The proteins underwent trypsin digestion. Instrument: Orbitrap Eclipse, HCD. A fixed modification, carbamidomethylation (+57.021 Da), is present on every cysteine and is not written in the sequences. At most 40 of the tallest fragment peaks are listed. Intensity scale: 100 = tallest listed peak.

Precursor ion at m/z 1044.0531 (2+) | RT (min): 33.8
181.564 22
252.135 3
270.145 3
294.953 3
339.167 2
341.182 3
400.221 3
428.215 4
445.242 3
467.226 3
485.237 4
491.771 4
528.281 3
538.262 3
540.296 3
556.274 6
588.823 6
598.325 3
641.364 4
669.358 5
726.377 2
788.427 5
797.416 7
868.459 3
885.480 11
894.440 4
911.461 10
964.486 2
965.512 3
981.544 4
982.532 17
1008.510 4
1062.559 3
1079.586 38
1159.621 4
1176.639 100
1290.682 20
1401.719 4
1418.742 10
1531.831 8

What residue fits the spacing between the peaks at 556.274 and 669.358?
The interval measures 113.084 and matches leucine or isoleucine (L/I), residue mass 113.084.

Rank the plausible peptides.
APTASQLQNPPPPPSTTK(+42.01)GR
Certainty: confident, 99%

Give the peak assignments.
788.43 y7, 885.48 y8 +P, 982.53 y9 +P, 1079.59 y10 +P, 540.30 y10++, 1176.64 y11 +P, 588.82 y11++, 1290.68 y12 +N, 1418.74 y13 +Q, 1531.83 y14 +L, 270.15 b3 +APT, 341.18 b4 +A, 428.22 b5 +S, 556.27 b6 +Q, 669.36 b7 +L, 797.42 b8 +Q, 911.46 b9 +N, 1008.51 b10 +P, 868.46 y8-NH3, 965.51 y9-NH3, 1062.56 y10-NH3, 1159.62 y11-NH3, 1401.72 y13-NH3, 252.14 b3-H2O, 538.26 b6-H2O, 894.44 b9-NH3, 400.22 a5, 528.28 a6, 641.36 a7, 485.24 PTASQ internal

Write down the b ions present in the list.
b3, b4, b5, b6, b7, b8, b9 and b10.

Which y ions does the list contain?
y7, y8, y9, y10, y11, y12, y13 and y14.

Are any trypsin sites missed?
No missed cleavages.